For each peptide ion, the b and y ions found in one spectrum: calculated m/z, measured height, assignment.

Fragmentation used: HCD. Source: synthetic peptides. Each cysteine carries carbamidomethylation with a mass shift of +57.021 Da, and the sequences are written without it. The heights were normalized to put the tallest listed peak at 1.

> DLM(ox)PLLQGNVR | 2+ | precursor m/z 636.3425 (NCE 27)
175.119:0.01 y1
229.118:0.08 b2
274.187:0.01 y2
343.701:0.01 y6^2
376.154:0.27 b3
388.230:0.01 y3
400.243:0.01 y7^2
445.252:0.08 y4
448.769:0.16 y8^2
473.206:0.01 b4
522.287:0.28 y9^2
573.310:0.13 y5
578.829:0.01 y10^2
586.291:0.03 b5
686.394:0.11 y6
699.375:0.02 b6
799.478:0.03 y7
827.433:0.01 b7
884.455:0.01 b8
896.531:1.00 y8
998.498:0.01 b9
1043.567:0.03 y9
1097.566:0.01 b10

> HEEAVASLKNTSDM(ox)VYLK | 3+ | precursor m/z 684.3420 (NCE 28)
147.113:0.47 y1
260.197:0.45 y2
267.109:0.97 b2
319.151:0.02 b6^2
362.667:0.08 b7^2
396.151:0.20 b3
423.260:0.32 y3
467.188:0.32 b4
483.256:0.09 b9^2
522.329:0.07 y4
540.278:0.35 b10^2
543.760:0.07 y9^2
566.257:0.57 b5
590.801:0.15 b11^2
607.808:0.42 y10^2
634.318:0.03 b12^2
637.294:0.61 b6
664.350:0.14 y11^2
669.364:0.27 y5
691.831:0.38 b13^2
707.866:0.08 y12^2
724.326:0.64 b7
743.385:0.12 y13^2
765.349:0.27 b14^2
784.391:0.17 y6
792.919:0.09 y14^2
814.883:0.33 b15^2
828.437:0.17 y15^2
837.410:0.74 b8
871.423:0.50 y7
892.959:0.73 y16^2
896.415:0.19 b16^2
952.957:0.08 b17^2
957.480:0.60 y17^2
965.505:0.13 b9
972.471:0.44 y8
1086.514:1.00 y9
1214.609:0.19 y10
1327.693:0.03 y11

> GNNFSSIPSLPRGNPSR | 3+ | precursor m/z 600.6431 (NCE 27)
172.072:0.07 b2
175.119:0.02 y1
180.106:0.01 y3^2
286.115:0.08 b3
392.215:0.01 y7^2
433.183:0.04 b4
448.757:0.01 y8^2
473.247:0.01 y4
492.273:0.01 y9^2
520.215:0.01 b5
530.268:0.01 y5
540.799:0.61 y10^2
597.341:0.12 y11^2
640.857:0.35 y12^2
684.373:1.00 y13^2
720.331:0.01 b7
757.907:0.29 y14^2
814.929:0.11 y15^2

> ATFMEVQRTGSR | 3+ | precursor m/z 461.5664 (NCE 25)
173.092:0.09 b2
175.119:0.01 y1
262.151:0.01 y2
288.664:0.01 y5^2
319.172:0.01 y3
320.160:0.01 b3
352.694:0.02 y6^2
402.228:0.06 y7^2
420.220:0.01 y4
451.201:0.01 b4
466.749:0.26 y8^2
532.269:0.49 y9^2
532.763:0.23 b9^2
561.274:0.01 b10^2
580.244:0.01 b5
605.803:1.00 y10^2
656.327:0.10 y11^2

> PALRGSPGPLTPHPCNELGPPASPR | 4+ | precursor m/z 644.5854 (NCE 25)
169.097:0.03 b2
175.119:0.03 y1
264.150:0.04 y5^2
272.172:0.03 y2
291.672:0.02 b6^2
312.677:1.00 y6^2
341.188:0.22 y7^2
368.709:0.06 b8^2
417.235:0.05 b9^2
430.241:0.07 y4
473.777:0.07 b10^2
524.301:0.04 b11^2
527.294:0.82 y5
551.616:0.05 b16^3
582.336:0.07 b6
594.630:0.53 b17^3
613.977:0.07 y17^3
624.346:0.40 y6
632.325:0.13 b18^3
632.984:0.07 y18^3
641.357:0.18 b13^2
647.814:0.14 y12^2
651.332:0.15 b19^3
665.335:0.08 y19^3
681.368:0.55 y7
683.683:0.03 b20^3
716.344:0.04 y13^2
736.410:0.14 b8
764.870:0.06 y14^2
765.387:0.08 y22^3
769.898:0.05 b15^2
794.452:0.08 y8
815.394:0.06 y15^2
826.761:0.06 y24^3
826.920:0.08 b16^2
871.936:0.05 y16^2
891.441:0.62 b17^2
947.983:0.29 b18^2
948.973:0.18 y18^2
976.494:0.83 b19^2
1047.595:0.04 b11

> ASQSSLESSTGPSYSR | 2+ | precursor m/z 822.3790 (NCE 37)
159.076:0.08 b2
175.119:0.16 y1
262.151:0.17 y2
287.135:0.08 b3
374.167:0.06 b4
425.214:0.05 y3
461.199:0.03 b5
512.246:0.04 y4
574.283:0.02 b6
592.283:0.11 y11^2
609.299:0.25 y5
666.321:0.41 y6
703.326:0.01 b7
767.368:0.32 y7
854.400:0.39 y8
877.390:0.01 b9
941.432:1.00 y9
1070.475:0.86 y10
1183.559:0.40 y11
1270.591:0.39 y12
1357.623:0.43 y13
1469.639:0.01 b15
1485.682:0.01 y14

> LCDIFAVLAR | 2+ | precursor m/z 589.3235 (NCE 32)
175.119:0.11 y1
246.156:0.07 y2
274.122:0.38 b2
338.711:0.01 y6^2
359.240:0.15 y3
389.149:0.76 b3
395.253:0.01 y7^2
458.309:0.18 y4
502.233:0.04 b4
529.346:0.45 y5
532.781:0.03 y9^2
649.301:0.01 b5
676.414:1.00 y6
720.339:0.01 b6
789.498:0.34 y7
819.407:0.01 b7
904.525:0.97 y8
1064.556:0.18 y9